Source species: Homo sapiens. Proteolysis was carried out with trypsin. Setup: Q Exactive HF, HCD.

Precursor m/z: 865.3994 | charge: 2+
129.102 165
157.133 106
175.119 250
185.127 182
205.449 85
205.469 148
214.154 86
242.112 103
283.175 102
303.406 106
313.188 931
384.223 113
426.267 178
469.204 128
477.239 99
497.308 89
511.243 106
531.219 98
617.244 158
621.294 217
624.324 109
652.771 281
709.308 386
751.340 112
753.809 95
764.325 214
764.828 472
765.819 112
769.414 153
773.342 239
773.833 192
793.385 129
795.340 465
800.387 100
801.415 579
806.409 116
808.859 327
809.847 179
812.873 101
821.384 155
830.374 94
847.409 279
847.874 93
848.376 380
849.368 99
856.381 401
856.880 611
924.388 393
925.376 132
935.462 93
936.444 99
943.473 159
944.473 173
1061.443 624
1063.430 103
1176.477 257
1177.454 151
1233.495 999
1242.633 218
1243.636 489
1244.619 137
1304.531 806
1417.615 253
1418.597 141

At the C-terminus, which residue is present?
Arginine [R].

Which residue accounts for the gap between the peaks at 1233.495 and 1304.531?
Observed 71.036, residue mass 71.037, matched to alanine (A).

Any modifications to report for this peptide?
Yes, modified as follows: propionamide on C10.

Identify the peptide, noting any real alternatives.
- LAQLAGDHEC[+71.0371]GSSSQR, probability 90%

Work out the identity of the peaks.
mz,ion
175.119,y1 +R
477.239,y4 +SSQ
621.294,y6 +GS
795.340,y7 +C[+71.0371]
924.388,y8 +E
1061.443,y9 +H
531.219,y9++
1176.477,y10 +D
1233.495,y11 +G
617.244,y11++
1304.531,y12 +A
652.771,y12++
1417.615,y13 +L
709.308,y13++
773.342,y14++ +Q
808.859,y15++ +A
185.127,b2 +LA
313.188,b3 +Q
426.267,b4 +L
497.308,b5 +A
806.409,b8 +GDH
935.462,b9 +E
764.325,y14-H2O++
764.828,y14-NH3++
157.133,a2
856.381,prec-H2O++
856.880,prec-NH3++
384.223,AQLA internal

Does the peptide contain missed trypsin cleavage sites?
No missed sites.

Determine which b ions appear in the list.
b2, b3, b4, b5, b8 and b9.